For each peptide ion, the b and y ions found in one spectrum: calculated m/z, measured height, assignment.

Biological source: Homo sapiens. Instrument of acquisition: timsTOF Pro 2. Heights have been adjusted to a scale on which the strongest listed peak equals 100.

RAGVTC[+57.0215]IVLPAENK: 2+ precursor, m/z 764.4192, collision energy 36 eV
384.235  76 <b4>
390.198  77 <y3>
558.288  68 <y5>
645.314  83 <b6>
671.372  70 <y6>
758.398  100 <b7>
770.441  44 <y7>
857.466  77 <b8>
970.550  74 <b9>

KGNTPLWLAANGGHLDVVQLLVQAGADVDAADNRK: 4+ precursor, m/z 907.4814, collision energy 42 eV
337.683  100 <y6²⁺>
395.196  64 <y7²⁺>
417.257  55 <y3>
498.267  29 <b5>
502.244  65 <y9²⁺>
566.273  64 <y11²⁺>
583.819  61 <b11²⁺>
603.321  35 <y5>
674.358  63 <y6>
709.370  38 <b14²⁺>
715.355  51 <y14²⁺>
765.912  75 <b15²⁺>
789.385  49 <y7>
828.439  30 <y16²⁺>
872.960  55 <b17²⁺>
888.453  25 <y8>
892.469  74 <y17²⁺>
986.524  69 <b19²⁺>
1003.480  45 <y9>
1043.066  91 <b20²⁺>
1049.050  40 <y20²⁺>
1052.589  20 <b10>
1074.517  22 <y10>
1099.608  71 <b21²⁺>
1105.592  46 <y21²⁺>
1131.539  43 <y11>
1149.142  32 <b22²⁺>
1202.576  13 <y12>
1213.171  99 <b23²⁺>
1288.165  79 <y25²⁺>
1312.719  50 <b26²⁺>
1330.635  41 <y13>
1370.232  39 <b27²⁺>
1417.734  59 <b14>

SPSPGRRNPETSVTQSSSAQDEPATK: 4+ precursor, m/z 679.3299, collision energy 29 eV
416.250  35 <y4>
473.727  49 <y9²⁺>
545.293  63 <y5>
560.759  67 <y11²⁺>
590.297  74 <b11²⁺>
660.320  85 <y6>
683.347  70 <b13²⁺>
724.847  54 <y14²⁺>
733.871  76 <b14²⁺>
788.378  41 <y7>
797.900  81 <b15²⁺>
841.416  74 <b16²⁺>
859.416  100 <y8>
884.932  60 <b17²⁺>
928.448  42 <b18²⁺>
946.448  23 <y9>
963.967  44 <b19²⁺>
1033.480  51 <y10>
1085.510  42 <b21²⁺>
1120.512  37 <y11>

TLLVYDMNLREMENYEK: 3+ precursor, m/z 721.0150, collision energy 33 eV
215.139  34 <b2>
328.223  74 <b3>
427.292  58 <b4>
439.219  64 <y3>
471.697  43 <y7²⁺>
553.262  36 <y4>
663.311  56 <y10²⁺>
682.304  47 <y5>
705.382  67 <b6>
728.832  31 <y11²⁺>
786.345  62 <y12²⁺>
813.345  41 <y6>
867.877  69 <y13²⁺>
917.411  60 <y14²⁺>
942.387  52 <y7>
950.465  36 <b8>
973.953  100 <y15²⁺>
1030.495  27 <y16²⁺>
1098.488  22 <y8>
1219.650  34 <b10>

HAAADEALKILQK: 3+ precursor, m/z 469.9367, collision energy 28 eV
280.140  50 <b3>
351.178  52 <b4>
388.255  36 <y3>
466.204  100 <b5>
501.340  41 <y4>
510.777  79 <b10²⁺>
595.247  94 <b6>
629.434  41 <y5>
666.284  84 <b7>
742.519  43 <y6>
779.368  56 <b8>
907.463  52 <b9>
942.598  13 <y8>

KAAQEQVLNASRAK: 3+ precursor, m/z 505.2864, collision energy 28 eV
200.139  58 <b2>
328.672  100 <b6²⁺>
380.227  80 <y7²⁺>
434.748  69 <b8²⁺>
461.283  84 <y4>
528.278  52 <b5>
532.320  25 <y5>
558.312  14 <y10²⁺>
622.341  80 <y11²⁺>
646.363  94 <y6>
656.336  86 <b6>
657.860  50 <y12²⁺>
693.378  86 <y13²⁺>
755.405  83 <b7>
759.447  79 <y7>
858.516  20 <y8>
868.489  62 <b8>
1115.617  85 <y10>

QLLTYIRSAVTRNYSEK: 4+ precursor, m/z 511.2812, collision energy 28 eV
276.155  70 <y2>
355.234  51 <b3>
456.282  55 <b4>
526.251  24 <y4>
640.294  55 <y5>
712.386  100 <y12²⁺>
793.918  62 <y13²⁺>
840.465  46 <b14²⁺>
844.442  68 <y14²⁺>
897.442  62 <y7>

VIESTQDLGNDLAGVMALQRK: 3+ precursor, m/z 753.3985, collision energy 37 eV
303.214  42 <y2>
342.202  44 <b3>
373.721  58 <y6²⁺>
429.234  35 <b4>
487.284  4 <y9²⁺>
544.357  33 <y4>
615.394  53 <y5>
658.361  31 <y12²⁺>
686.872  75 <y13²⁺>
743.414  52 <y14²⁺>
746.434  70 <y6>
773.368  48 <b7>
800.927  62 <y15²⁺>
864.957  21 <y16²⁺>
902.524  18 <y8>
915.481  33 <y17²⁺>
958.997  60 <y18²⁺>
973.561  32 <y9>
1023.518  100 <y19²⁺>
1056.541  38 <b20²⁺>
1080.060  41 <y20²⁺>
1201.672  17 <y11>
1485.821  51 <y14>

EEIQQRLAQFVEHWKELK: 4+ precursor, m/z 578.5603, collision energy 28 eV
420.740  56 <y6²⁺>
500.235  58 <b4>
534.795  65 <y8²⁺>
608.330  100 <y9²⁺>
672.359  62 <y10²⁺>
703.414  40 <y5>
707.878  59 <y11²⁺>
764.420  64 <y12²⁺>
804.910  6 <b13²⁺>
840.473  67 <y6>
897.479  48 <b7>
968.516  49 <b8>
969.515  55 <y7>
970.529  43 <y15²⁺>

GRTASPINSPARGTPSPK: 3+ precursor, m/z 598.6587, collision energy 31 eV
342.195  100 <b7²⁺>
428.250  37 <y4>
570.299  63 <b6>
612.838  86 <y12²⁺>
683.383  71 <b7>
683.863  89 <b14²⁺>
740.399  41 <y15²⁺>
775.905  94 <b16²⁺>
790.923  89 <y16²⁺>
797.426  69 <b8>
910.510  53 <y9>

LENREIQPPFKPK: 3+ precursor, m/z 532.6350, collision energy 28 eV
243.134  43 <b2>
357.177  11 <b3>
357.221  92 <y6²⁺>
378.206  58 <b6²⁺>
442.235  47 <b7²⁺>
490.762  44 <b8²⁺>
519.329  38 <y4>
616.382  93 <y5>
642.321  34 <b5>
677.385  100 <y11²⁺>
713.434  75 <y6>
725.396  61 <b12²⁺>
741.907  46 <y12²⁺>
755.405  48 <b6>
841.493  16 <y7>
883.463  56 <b7>

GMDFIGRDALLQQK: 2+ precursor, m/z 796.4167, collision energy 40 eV
403.230  92 <y3>
516.314  90 <y4>
700.435  82 <y6>
777.371  100 <b7>
963.435  71 <b9>
1076.519  61 <b10>
1141.669  60 <y10>
1189.603  40 <b11>
1317.662  48 <b12>

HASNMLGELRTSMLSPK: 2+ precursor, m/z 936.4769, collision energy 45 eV
410.178  73 <b4>
444.282  73 <y4>
654.303  100 <b6>
763.402  64 <y7>
840.367  51 <b8>
1331.735  27 <y12>
1663.851  37 <y15>